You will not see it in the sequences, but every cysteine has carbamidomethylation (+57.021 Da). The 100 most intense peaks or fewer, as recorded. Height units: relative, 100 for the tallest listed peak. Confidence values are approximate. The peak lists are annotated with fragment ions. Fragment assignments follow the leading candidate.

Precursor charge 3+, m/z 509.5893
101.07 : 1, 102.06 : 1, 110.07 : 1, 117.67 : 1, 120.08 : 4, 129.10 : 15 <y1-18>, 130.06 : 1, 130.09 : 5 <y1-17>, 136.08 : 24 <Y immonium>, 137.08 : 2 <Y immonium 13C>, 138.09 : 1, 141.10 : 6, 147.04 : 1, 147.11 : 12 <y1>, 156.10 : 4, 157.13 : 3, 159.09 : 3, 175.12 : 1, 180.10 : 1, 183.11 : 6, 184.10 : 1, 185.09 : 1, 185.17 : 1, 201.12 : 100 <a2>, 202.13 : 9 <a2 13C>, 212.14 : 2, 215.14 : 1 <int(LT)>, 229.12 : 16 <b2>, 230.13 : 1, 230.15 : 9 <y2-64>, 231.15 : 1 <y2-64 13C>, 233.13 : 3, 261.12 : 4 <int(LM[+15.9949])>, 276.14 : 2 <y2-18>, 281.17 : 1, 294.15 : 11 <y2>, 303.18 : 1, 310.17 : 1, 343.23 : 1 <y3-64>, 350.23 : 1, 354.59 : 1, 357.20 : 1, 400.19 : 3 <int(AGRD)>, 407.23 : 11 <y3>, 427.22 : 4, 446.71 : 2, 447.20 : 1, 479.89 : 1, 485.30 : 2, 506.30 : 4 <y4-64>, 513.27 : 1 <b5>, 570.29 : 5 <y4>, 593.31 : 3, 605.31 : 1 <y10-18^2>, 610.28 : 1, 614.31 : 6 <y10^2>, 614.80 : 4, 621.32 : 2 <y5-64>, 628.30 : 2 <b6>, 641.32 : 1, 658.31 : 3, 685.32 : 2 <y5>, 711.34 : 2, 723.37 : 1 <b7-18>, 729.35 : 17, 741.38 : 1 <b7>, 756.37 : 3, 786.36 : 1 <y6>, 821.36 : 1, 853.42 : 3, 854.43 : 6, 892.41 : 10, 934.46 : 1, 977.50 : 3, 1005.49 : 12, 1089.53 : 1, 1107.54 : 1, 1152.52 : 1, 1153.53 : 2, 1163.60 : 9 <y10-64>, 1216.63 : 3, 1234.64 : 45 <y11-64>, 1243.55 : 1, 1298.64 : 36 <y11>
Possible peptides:
1. DLAGRDLTDYLM[+15.9949]K - 99%
Mods: oxidation on M12 | Error: +0.9 ppm | Backbone bonds with an ion: 10 of 12 | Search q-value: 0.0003 | Order not fixed by the main ion series: D1-L2, G4-R5

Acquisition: The sample originates from Danio rerio. The sample: material: larval heads. Protease: trypsin. Acquisition was done on Q Exactive. These are deconvoluted peaks, so an ion of higher charge, the precursor included, can appear at its 1+ m/z.